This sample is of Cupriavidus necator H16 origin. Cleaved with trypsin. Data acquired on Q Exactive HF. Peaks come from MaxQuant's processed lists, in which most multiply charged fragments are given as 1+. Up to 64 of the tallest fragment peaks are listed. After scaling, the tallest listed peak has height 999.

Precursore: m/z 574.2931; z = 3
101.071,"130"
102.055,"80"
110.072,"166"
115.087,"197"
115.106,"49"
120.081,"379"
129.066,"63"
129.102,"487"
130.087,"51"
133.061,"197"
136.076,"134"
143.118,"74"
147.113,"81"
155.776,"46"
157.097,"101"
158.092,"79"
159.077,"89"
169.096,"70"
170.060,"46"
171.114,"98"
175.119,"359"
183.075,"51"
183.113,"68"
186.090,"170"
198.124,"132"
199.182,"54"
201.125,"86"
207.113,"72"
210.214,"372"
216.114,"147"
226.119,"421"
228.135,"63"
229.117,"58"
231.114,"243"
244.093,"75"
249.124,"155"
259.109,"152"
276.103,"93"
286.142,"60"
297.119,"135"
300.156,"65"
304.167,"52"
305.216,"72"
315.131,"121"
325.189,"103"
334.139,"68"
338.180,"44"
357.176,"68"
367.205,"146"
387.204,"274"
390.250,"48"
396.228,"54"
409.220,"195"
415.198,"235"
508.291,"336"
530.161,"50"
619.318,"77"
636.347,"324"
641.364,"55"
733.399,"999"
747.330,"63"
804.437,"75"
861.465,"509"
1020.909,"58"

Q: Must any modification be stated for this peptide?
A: No reportable modification.

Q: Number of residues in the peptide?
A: The peptide is 16 residues long.

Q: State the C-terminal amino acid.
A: R, arginine.

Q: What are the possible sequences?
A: EFGVEANIGAPQVAYR
How sure: secure, 99%

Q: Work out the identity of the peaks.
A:
101.071,imm Q
102.055,a1
120.081,imm F
129.066,int. GA
129.102,int. GV-CO
136.076,imm Y
143.118,int. IG-CO
157.097,int. GV
158.092,y1-NH3
169.096,int. AP
171.114,int. IG
175.119,y1
198.124,int. PQ-CO
201.125,int. VE-CO
226.119,int. PQ
228.135,int. NI
229.117,int. VE
249.124,a2
259.109,b2-H2O
286.142,int. GVE
297.119,int. EAN-H2O
300.156,int. VEA
304.167,int. FGV
315.131,int. EAN
325.189,int. PQV
334.139,b3
338.180,y2
357.176,int. GVEA
367.205,y6++
396.228,int. APQV
409.220,y3
415.198,b4-H2O
508.291,y4
619.318,y5-NH3
636.347,y5
733.399,y6
747.330,b7
804.437,y7
861.465,y8

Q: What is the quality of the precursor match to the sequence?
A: Compared with the calculated m/z (574.2933), the error amounts to -0.3 ppm.